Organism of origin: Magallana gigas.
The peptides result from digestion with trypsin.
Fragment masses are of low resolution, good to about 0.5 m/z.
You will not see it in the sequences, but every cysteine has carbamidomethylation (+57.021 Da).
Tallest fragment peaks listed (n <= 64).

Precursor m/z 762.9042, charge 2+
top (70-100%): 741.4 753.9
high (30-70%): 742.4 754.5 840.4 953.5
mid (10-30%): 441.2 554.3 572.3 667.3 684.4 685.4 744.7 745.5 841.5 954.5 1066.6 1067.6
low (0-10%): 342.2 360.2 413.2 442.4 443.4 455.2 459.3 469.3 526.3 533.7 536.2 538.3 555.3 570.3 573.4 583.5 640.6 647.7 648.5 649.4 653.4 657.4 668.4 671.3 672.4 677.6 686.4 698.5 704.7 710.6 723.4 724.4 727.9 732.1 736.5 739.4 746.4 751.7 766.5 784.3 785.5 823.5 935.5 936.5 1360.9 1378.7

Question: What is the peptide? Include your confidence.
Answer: ETEVILVGNTGQHK
Conf.: 0.99
Next best: none close

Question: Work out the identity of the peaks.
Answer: {"469.3": "y_4", "570.3": "y_5", "684.4": "y_6", "741.4": "y_7", "840.4": "y_8", "953.5": "y_9", "1066.6": "y_10", "698.5": "y_13 2+", "360.2": "b_3", "459.3": "b_4", "572.3": "b_5", "685.4": "b_6", "784.3": "b_7", "723.4": "y_7-H2O", "724.4": "y_7-NH3", "935.5": "y_9-H2O", "936.5": "y_9-NH3", "342.2": "b_3-H2O", "441.2": "b_4-H2O", "554.3": "b_5-H2O", "766.5": "b_7-H2O", "657.4": "a_6", "667.3": "y_6-NH3 or b_6-H2O", "753.9": "p-H2O 2+", "442.4": "b_4-H2O iso1", "573.4": "b_5 iso1", "686.4": "b_6 iso1", "742.4": "y_7 iso1", "785.5": "b_7 iso1", "954.5": "y_9 iso1", "1067.6": "y_10 iso1"}